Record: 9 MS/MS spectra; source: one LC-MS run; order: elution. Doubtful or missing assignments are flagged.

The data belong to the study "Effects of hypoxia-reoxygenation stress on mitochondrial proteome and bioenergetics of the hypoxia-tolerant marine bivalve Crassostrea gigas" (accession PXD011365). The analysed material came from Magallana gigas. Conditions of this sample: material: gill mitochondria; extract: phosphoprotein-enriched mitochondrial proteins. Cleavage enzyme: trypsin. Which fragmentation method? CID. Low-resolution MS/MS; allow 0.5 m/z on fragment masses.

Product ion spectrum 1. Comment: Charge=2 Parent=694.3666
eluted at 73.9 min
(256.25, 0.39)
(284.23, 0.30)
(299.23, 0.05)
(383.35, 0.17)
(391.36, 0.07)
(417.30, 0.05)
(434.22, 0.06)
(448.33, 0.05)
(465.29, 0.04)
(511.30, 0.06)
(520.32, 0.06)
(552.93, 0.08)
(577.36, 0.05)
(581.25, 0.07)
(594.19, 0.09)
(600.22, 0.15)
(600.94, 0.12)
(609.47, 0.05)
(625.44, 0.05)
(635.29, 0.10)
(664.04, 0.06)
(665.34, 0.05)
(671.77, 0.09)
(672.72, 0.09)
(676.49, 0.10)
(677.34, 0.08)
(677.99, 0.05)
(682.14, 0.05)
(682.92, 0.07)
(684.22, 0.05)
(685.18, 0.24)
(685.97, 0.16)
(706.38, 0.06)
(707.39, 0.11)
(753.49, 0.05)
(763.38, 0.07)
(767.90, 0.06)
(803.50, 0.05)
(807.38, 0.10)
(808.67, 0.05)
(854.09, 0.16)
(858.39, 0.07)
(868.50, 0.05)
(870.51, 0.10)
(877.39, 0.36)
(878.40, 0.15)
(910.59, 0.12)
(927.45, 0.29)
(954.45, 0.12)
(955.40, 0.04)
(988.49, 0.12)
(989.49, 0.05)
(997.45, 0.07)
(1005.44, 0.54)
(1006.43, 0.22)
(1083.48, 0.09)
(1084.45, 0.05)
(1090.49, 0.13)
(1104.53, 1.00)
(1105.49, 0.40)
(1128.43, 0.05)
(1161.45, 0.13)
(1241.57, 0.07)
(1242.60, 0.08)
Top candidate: [Carbamidomethyl]-LLVQNQDEMLK
Conf.: fairly high
Could also be: none close
Elemental formula: C59H102N16O20S
Peak labels: 256.25 [a2]; 284.23 [b2]; 383.35 [b3]; 391.36 [y3]; 511.30 [b4]; 520.32 [y4]; 552.93 [y9^2+]; 609.47 [y10^2+]; 625.44 [b5]; 635.29 [y5]; 685.18 [precursor-H2O^2+]; 753.49 [b6]; 763.38 [y6]; 868.50 [b7]; 877.39 [y7]; 878.40 [y7 isotope]; 988.49 [y8-NH3]; 989.49 [y8-NH3 isotope]; 997.45 [b8]; 1005.44 [y8]; 1006.43 [y8 isotope]; 1104.53 [y9]; 1105.49 [y9 isotope]; 1128.43 [b9]; 1241.57 [b10]

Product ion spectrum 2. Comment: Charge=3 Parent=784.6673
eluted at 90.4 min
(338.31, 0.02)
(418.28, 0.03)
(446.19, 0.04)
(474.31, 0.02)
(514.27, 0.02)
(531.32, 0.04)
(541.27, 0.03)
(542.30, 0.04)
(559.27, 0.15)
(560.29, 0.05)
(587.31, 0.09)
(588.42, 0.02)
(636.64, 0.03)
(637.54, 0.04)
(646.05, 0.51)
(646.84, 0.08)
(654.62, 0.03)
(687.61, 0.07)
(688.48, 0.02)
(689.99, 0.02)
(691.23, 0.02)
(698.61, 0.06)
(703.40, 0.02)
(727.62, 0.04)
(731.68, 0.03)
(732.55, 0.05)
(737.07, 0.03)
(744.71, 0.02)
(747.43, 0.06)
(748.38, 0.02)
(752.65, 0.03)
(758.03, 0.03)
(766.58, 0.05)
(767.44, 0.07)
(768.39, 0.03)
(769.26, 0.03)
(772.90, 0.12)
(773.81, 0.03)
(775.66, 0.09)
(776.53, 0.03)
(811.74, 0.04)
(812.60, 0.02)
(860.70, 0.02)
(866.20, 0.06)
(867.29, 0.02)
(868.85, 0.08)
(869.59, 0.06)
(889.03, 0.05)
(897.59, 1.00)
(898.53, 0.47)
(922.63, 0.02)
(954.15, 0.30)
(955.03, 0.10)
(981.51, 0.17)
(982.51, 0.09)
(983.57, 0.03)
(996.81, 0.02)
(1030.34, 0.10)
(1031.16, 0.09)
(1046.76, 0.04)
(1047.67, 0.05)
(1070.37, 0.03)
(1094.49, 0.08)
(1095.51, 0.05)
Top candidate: GSDWLGDQDAIHYM[Oxidation]C[Carbamidomethyl]E[Methyl]EAPK
Conf.: low
Could also be: GSDWLGDQDAIHYM[Oxidation]C[Carbamidomethyl]EE[Methyl]APK - very low
Localization is not certain.
Peak labels for the leading candidate: 446.19 [b4]; 559.27 [b5]; 560.29 [b5 isotope]; 587.31 [y5]; 588.42 [y5 isotope]; 689.99 [y11^2+]; 868.85 [y14^2+]; 897.59 [y15^2+]; 954.15 [y16^2+]; 1094.49 [b19-H2O^2+]

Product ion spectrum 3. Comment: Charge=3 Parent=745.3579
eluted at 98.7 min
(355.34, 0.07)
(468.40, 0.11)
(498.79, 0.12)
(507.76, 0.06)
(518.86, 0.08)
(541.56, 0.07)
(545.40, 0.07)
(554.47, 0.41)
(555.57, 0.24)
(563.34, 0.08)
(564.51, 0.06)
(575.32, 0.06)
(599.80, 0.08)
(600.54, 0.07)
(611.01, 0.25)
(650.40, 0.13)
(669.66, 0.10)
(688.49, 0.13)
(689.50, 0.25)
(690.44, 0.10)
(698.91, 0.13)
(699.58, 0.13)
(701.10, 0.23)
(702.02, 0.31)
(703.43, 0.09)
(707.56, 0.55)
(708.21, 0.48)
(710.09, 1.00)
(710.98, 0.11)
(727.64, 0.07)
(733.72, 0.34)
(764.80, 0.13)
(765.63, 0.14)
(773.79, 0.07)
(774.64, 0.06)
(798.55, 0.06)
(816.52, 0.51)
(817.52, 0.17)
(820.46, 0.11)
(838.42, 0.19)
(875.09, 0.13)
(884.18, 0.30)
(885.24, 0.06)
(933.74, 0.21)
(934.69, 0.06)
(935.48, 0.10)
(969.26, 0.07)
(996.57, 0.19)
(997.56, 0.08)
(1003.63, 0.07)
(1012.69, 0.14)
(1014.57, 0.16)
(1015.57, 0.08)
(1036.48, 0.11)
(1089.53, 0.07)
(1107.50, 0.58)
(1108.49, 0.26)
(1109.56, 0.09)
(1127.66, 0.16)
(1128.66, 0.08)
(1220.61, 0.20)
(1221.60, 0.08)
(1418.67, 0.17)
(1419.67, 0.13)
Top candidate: IPSAVGYQPTLATD[Dehydrated]MGSMQER
Conf.: fairly high
Could also be: IPSAVGYQPTLAT[Dehydrated]DMGSMQER - very low
Localization is not certain.
Elemental formula: C95H152N26O32S2
Peak labels for the leading candidate: 468.40 [b5 or y8^2+]; 498.79 [b10-H2O^2+]; 507.76 [b10^2+]; 518.86 [y9^2+]; 554.47 [y10^2+]; 563.34 [y4]; 599.80 [b12^2+]; 611.01 [y11^2+]; 650.40 [y5 or b13^2+]; 688.49 [b7]; 698.91 [b14^2+]; 701.10 [y13-H2O^2+]; 707.56 [y6]; 710.09 [y13^2+]; 764.80 [b15^2+ or y14-H2O^2+]; 773.79 [y14^2+]; 798.55 [b8-H2O]; 816.52 [b8]; 817.52 [b8 isotope]; 820.46 [y7-H2O]; 838.42 [y7]; 875.09 [y16-H2O^2+]; 884.18 [y16^2+]; 933.74 [y17^2+]; 935.48 [y8]; 969.26 [y18^2+]; 996.57 [b10-H2O]; 1003.63 [y19-H2O^2+]; 1012.69 [y19^2+]; 1014.57 [b10]; 1015.57 [b10 isotope]; 1036.48 [y9]; 1089.53 [y10-H2O]; 1107.50 [y10]; 1108.49 [y10 isotope]; 1127.66 [b11]; 1128.66 [b11 isotope]; 1220.61 [y11]; 1221.60 [y11 isotope]; 1418.67 [y13]; 1419.67 [y13 isotope]

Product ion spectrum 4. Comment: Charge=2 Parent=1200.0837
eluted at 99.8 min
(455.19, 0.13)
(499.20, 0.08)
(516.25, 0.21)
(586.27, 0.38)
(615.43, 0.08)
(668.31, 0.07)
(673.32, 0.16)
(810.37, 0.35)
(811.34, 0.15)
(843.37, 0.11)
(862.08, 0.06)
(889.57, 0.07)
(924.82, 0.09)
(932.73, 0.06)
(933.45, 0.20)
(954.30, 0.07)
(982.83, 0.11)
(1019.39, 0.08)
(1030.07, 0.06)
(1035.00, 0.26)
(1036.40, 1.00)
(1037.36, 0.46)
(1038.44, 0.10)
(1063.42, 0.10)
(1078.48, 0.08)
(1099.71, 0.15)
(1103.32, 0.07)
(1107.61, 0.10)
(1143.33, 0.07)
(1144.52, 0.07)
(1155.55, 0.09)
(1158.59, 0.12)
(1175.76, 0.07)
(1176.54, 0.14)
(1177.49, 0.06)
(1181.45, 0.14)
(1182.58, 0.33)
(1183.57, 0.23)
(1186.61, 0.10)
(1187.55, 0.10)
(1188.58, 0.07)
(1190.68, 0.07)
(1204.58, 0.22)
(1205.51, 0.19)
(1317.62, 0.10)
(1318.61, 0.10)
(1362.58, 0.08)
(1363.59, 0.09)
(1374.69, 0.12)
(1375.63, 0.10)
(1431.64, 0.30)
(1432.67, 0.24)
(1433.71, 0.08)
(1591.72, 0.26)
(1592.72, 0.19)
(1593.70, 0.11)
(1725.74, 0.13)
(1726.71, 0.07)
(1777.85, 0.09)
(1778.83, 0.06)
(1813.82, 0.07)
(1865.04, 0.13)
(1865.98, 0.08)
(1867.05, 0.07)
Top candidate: ISSFVSWC[Carbamidomethyl]GGLPAPEHSNSPIR with an M+1 precursor
Conf.: high
Could also be: none close
Elemental formula: C106H160N30O32S
Peak labels: 455.19 [y4-NH3]; 516.25 [b5-H2O]; 586.27 [y5]; 673.32 [y6]; 810.37 [y7]; 811.34 [y7 isotope]; 889.57 [y16^2+]; 1019.39 [y9-NH3]; 1036.40 [y9]; 1037.36 [y9 isotope]; 1063.42 [b10-H2O]; 1099.71 [y20^2+]; 1107.61 [y10]; 1143.33 [y21^2+]; 1176.54 [b11-H2O]; 1186.61 [y11-H2O]; 1187.55 [y11-NH3]; 1188.58 [y11-NH3 isotope]; 1190.68 [precursor-H2O^2+]; 1204.58 [y11]; 1205.51 [y11 isotope]; 1317.62 [y12]; 1318.61 [y12 isotope]; 1362.58 [b13]; 1374.69 [y13]; 1375.63 [y13 isotope]; 1431.64 [y14]; 1432.67 [y14 isotope]; 1591.72 [y15]; 1592.72 [y15 isotope]; 1725.74 [b16]; 1726.71 [b16 isotope]; 1777.85 [y16]; 1778.83 [y16 isotope]

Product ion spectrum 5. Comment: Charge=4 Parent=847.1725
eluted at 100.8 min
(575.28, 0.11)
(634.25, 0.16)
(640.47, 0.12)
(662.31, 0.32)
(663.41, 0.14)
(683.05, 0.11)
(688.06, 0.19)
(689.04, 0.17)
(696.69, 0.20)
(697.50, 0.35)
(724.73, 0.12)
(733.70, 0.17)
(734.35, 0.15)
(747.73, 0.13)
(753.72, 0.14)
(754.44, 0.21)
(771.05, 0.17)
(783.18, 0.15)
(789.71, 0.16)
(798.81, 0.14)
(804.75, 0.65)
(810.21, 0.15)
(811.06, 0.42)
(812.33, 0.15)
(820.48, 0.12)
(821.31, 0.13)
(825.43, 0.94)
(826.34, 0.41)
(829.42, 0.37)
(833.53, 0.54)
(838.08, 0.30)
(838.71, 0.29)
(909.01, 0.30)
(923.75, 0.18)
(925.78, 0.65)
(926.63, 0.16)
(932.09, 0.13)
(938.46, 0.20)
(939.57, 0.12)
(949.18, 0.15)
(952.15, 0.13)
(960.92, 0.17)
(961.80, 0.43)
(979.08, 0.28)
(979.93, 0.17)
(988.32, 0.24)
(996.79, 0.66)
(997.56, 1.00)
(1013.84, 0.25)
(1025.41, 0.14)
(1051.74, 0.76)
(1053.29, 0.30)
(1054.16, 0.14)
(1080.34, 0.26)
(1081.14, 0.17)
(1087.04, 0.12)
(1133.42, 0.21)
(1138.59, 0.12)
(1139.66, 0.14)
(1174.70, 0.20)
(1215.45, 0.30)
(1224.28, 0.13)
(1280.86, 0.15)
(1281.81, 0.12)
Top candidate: YNDVTHIGYTDLPSRLPTQSSTLYSNNISK with an M+1 precursor
Conf.: low
Could also be: YNDVTHIGYTDLPSRLPTQ[Deamidated]SSTLYSNNISK - very low; YNDVTHIGYTDLPSRLPTQSSTLYSNN[Deamidated]ISK - very low; YNDVTHIGYTDLPSRLPTQSSTLYSN[Deamidated]NISK - very low
Peak labels for the leading candidate: 575.28 [y5]; 640.47 [b11^2+]; 662.31 [y6]; 663.41 [y6 isotope]; 825.43 [y7]; 826.34 [y7 isotope]; 829.42 [y22^3+]; 923.75 [b16^2+]; 938.46 [y8]; 939.57 [y8 isotope]; 996.79 [y18^2+]; 1224.28 [b22^2+]; 1280.86 [b23^2+]

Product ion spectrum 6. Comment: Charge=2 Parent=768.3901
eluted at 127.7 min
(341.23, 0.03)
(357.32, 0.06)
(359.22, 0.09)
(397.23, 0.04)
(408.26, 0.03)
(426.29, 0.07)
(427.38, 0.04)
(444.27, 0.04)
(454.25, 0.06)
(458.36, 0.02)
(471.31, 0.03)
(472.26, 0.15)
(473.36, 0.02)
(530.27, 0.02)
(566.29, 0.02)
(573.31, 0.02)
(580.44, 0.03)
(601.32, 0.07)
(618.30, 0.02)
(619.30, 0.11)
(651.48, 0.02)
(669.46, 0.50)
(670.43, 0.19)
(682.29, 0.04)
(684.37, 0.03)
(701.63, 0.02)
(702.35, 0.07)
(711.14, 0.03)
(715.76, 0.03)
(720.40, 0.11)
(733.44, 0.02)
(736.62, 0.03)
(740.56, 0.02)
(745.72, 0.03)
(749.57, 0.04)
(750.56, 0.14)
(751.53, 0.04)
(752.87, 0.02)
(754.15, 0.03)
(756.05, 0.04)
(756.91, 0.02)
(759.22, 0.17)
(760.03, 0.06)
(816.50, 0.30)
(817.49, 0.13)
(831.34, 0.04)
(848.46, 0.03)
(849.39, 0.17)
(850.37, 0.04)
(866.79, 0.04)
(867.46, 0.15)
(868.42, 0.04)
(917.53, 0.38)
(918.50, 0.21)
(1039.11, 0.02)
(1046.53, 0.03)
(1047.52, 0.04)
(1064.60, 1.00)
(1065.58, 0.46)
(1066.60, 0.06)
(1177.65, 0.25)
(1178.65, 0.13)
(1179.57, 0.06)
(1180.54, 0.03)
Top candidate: DGN[Deamidated]AIFTFPNTPIK
Conf.: fairly high
Could also be: none close
Elemental formula: C71H106N16O22
Peak labels: 341.23 [b4-H2O]; 357.32 [y3]; 359.22 [b4]; 444.27 [a5]; 454.25 [b5-H2O]; 458.36 [y4]; 472.26 [b5]; 473.36 [b5 isotope]; 601.32 [b6-H2O]; 619.30 [b6]; 651.48 [y6-H2O]; 669.46 [y6]; 670.43 [y6 isotope]; 702.35 [b7-H2O]; 720.40 [b7]; 759.22 [precursor-H2O^2+]; 816.50 [y7]; 817.49 [y7 isotope]; 849.39 [b8-H2O]; 867.46 [b8]; 868.42 [b8 isotope]; 917.53 [y8]; 918.50 [y8 isotope]; 1046.53 [y9-H2O]; 1064.60 [y9]; 1065.58 [y9 isotope]; 1177.65 [y10]; 1178.65 [y10 isotope]; 1179.57 [b11]; 1180.54 [b11 isotope]

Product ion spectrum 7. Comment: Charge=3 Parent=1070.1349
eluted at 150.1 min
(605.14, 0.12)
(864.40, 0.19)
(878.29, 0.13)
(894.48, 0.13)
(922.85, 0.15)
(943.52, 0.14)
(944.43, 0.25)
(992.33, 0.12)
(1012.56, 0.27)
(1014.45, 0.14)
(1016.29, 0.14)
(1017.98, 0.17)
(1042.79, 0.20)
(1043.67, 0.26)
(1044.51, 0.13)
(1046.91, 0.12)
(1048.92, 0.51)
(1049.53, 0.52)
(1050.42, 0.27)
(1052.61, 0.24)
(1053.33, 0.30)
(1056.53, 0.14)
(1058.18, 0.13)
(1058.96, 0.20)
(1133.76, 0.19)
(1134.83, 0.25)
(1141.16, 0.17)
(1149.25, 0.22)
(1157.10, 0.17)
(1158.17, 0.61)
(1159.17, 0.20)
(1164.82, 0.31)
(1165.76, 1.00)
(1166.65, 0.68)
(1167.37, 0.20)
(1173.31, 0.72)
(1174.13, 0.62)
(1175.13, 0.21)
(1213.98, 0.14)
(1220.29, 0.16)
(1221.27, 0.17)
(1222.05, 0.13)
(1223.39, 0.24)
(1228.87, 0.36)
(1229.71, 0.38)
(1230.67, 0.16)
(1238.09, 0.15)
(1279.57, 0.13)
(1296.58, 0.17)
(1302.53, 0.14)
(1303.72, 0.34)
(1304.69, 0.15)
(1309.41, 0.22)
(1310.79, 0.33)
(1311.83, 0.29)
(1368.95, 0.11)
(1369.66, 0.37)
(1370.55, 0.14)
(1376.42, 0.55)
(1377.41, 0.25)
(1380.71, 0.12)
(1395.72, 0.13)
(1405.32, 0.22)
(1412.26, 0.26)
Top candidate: C[Carbamidomethyl]PE[Methyl]AM[Oxidation]FQPSFLGMESSGIHETSYNSIMK
Conf.: very low
Could also be: C[Carbamidomethyl]PE[Methyl]AMFQPSFLGM[Oxidation]ESSGIHETSYNSIMK - very low; C[Carbamidomethyl]PE[Methyl]AMFQPSFLGMESSGIHETSYNSIM[Oxidation]K - very low
Localization is not certain.
Peak labels for the leading candidate: 894.48 [b7]; 943.52 [y8]; 1133.76 [b20^2+]; 1158.17 [y21^2+]; 1309.41 [b23^2+]; 1395.72 [b12 or y25-H2O^2+]

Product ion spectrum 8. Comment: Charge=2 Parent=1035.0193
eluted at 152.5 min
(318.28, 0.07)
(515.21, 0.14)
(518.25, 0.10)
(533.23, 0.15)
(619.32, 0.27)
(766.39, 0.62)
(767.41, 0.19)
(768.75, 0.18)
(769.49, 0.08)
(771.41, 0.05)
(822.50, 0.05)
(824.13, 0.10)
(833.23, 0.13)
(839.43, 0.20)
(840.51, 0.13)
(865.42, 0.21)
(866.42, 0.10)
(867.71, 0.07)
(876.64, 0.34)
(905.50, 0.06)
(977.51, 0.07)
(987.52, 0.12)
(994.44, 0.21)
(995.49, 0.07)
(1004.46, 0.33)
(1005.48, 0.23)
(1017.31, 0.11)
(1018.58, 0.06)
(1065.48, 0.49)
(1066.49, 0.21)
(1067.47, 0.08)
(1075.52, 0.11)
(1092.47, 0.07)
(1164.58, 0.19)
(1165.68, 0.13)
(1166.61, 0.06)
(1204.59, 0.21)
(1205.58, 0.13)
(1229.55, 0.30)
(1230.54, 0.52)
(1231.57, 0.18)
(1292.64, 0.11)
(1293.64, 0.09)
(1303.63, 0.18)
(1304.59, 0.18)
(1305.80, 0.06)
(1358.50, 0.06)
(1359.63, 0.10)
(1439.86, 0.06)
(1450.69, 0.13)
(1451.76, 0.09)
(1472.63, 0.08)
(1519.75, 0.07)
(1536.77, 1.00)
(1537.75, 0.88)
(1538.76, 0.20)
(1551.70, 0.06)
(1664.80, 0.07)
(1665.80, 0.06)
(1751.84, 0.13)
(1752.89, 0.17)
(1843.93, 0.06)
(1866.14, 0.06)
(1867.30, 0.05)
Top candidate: [Carbamidomethyl]-FLSQPFQVAEVFTGQEGK
Conf.: medium
Could also be: none close
Peak labels: 318.28 [b2]; 515.21 [b4-H2O]; 518.25 [y5]; 533.23 [b4]; 619.32 [y6]; 766.39 [y7]; 767.41 [y7 isotope]; 768.75 [y14^2+]; 824.13 [y15-H2O^2+]; 833.23 [y15^2+]; 865.42 [y8]; 866.42 [y8 isotope]; 876.64 [y16^2+]; 905.50 [b7]; 977.51 [y9-NH3]; 987.52 [b8-NH3]; 994.44 [y9]; 995.49 [y9 isotope]; 1004.46 [b8]; 1005.48 [b8 isotope]; 1065.48 [y10]; 1066.49 [y10 isotope]; 1075.52 [b9]; 1164.58 [y11]; 1165.68 [y11 isotope]; 1204.59 [b10]; 1205.58 [b10 isotope]; 1292.64 [y12]; 1293.64 [y12 isotope]; 1303.63 [b11]; 1304.59 [b11 isotope]; 1439.86 [y13]; 1450.69 [b12]; 1451.76 [b12 isotope]; 1519.75 [y14-NH3]; 1536.77 [y14]; 1537.75 [y14 isotope]; 1551.70 [b13]; 1664.80 [y15]; 1665.80 [y15 isotope]; 1751.84 [y16]; 1752.89 [y16 isotope]

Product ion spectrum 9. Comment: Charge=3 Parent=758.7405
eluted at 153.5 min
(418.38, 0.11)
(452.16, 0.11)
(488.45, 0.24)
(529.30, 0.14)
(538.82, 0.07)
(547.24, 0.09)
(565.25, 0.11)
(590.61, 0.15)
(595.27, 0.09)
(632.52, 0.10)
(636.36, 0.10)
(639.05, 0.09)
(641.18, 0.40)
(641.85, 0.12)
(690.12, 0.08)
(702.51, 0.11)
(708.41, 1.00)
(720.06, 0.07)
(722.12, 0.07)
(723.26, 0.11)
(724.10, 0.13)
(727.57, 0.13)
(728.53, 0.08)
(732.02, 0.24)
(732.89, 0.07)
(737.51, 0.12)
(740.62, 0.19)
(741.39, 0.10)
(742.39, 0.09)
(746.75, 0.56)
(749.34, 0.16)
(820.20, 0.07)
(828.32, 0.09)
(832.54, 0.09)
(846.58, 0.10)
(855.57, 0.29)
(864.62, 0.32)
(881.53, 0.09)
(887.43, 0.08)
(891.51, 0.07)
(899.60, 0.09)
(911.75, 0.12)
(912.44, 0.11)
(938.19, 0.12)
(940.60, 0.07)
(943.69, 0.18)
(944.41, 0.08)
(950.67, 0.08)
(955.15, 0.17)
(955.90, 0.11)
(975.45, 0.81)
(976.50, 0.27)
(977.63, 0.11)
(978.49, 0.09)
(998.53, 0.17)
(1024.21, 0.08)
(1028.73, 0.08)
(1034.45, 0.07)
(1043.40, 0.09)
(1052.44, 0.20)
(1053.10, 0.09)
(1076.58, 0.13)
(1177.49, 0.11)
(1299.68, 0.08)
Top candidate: GIGN[Deamidated]GFPLAAVVTTPEIALSM[Oxidation]AK
Conf.: fairly high
Could also be: none close
Elemental formula: C102H168N24O32S
Peak labels: 452.16 [y4]; 488.45 [y9^2+]; 529.30 [b6-H2O]; 538.82 [y10^2+]; 547.24 [b6]; 565.25 [y5]; 636.36 [y6]; 639.05 [y12^2+]; 641.18 [b14-H2O^2+]; 690.12 [b15-H2O^2+]; 724.10 [y14^2+]; 749.34 [y7]; 820.20 [b17^2+]; 828.32 [b9]; 846.58 [b18-H2O^2+]; 855.57 [b18^2+ or y17-H2O^2+]; 864.62 [y17^2+]; 899.60 [b10]; 938.19 [y18^2+]; 975.45 [y9]; 976.50 [y9 isotope]; 998.53 [b11]; 1024.21 [y20^2+]; 1052.44 [y21^2+]; 1076.58 [y10]; 1177.49 [y11]; 1299.68 [b14]